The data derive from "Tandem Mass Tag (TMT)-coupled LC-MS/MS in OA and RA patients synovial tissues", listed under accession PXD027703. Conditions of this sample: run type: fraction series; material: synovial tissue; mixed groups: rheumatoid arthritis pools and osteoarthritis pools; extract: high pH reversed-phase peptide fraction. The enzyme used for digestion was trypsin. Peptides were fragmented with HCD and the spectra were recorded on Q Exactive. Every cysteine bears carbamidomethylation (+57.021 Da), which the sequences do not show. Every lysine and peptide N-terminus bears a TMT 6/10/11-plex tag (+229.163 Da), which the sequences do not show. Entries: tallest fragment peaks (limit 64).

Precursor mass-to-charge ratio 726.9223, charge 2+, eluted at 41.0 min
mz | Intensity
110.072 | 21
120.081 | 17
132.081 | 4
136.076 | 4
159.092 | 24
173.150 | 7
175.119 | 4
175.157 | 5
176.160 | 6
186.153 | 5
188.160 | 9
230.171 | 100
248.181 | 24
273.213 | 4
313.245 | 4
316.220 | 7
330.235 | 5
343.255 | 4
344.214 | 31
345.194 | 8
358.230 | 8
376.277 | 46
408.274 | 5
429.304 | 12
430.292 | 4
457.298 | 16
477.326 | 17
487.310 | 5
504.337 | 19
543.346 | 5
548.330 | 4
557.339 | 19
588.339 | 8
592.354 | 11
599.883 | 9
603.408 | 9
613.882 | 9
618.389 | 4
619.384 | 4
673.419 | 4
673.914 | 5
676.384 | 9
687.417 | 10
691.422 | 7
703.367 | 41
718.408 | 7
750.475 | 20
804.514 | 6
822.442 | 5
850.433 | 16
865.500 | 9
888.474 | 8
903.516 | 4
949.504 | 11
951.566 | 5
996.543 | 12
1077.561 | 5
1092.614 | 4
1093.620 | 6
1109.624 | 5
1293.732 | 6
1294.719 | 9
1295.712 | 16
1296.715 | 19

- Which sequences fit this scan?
  * NIMDFVQK | confident

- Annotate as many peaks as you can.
    376.277 y1
  504.337 y2
  603.408 y3
  750.475 y4
  865.500 y5
  996.543 y6
  1109.624 y7
  344.214 b1
  457.298 b2
  588.339 b3
  703.367 b4
  850.433 b5
  949.504 b6
  1077.561 b7
  487.310 y2-NH3
  316.220 a1
  429.304 a2
  822.442 a5
  718.408 p-NH3^2
  120.081 F immonium
  230.171 cleaved tag

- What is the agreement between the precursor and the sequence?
  The theoretical value, m/z 726.9179, yields a relative error of +6.1 ppm.